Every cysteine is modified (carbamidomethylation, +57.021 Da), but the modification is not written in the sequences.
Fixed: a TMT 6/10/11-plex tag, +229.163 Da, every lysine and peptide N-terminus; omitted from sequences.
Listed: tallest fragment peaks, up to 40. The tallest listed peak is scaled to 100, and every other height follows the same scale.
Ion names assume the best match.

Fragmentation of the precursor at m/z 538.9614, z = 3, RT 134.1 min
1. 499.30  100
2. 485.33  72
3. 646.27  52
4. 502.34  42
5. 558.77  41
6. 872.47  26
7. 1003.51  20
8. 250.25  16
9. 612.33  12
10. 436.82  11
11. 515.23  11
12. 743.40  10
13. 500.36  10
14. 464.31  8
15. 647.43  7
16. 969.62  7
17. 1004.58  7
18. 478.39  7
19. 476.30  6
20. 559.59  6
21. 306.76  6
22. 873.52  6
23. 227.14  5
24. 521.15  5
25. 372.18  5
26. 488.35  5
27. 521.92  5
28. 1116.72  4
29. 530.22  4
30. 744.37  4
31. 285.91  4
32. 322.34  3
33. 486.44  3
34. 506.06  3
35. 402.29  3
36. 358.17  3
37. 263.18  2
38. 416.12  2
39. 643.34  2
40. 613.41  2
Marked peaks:
402.29,y(3) +QVR
499.30,y(4) +P
250.25,y(4)++
612.33,y(5) +L
306.76,y(5)++
969.62,y(8) +PEM
485.33,y(8)++
416.12,b(1) +W
515.23,b(2) +V
646.27,b(3) +M
1003.51,b(6) +PEM
502.34,b(6)++
558.77,b(7)++ +L
476.30,y(8)-H2O++
436.82,y(7)++ or b(5)++
743.40,y(6) or b(4)
872.47,y(7) or b(5)
500.36,y(4) isotope
613.41,y(5) isotope
647.43,b(3) isotope
1004.58,b(6) isotope
Possible identities:
#1 WVMPEMLPQVR (confidence 99%)
PTMs: only the fixed ones
Theoretical neutral mass: 1613.8625 Da
Error: -0.1 ppm
Intensity explained: 85%
Backbone bonds with an ion: 6 of 10
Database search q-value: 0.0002
Organism: Paratrimastix pyriformis
Residues whose order the peaks leave open: P4-M6, Q9-R11

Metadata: Sample species: Paratrimastix pyriformis. Enzyme: trypsin. Mass spectrometer: Orbitrap Fusion. Fragmentation method: CID. Fragments were measured at unit resolution, so match them within 0.5 m/z.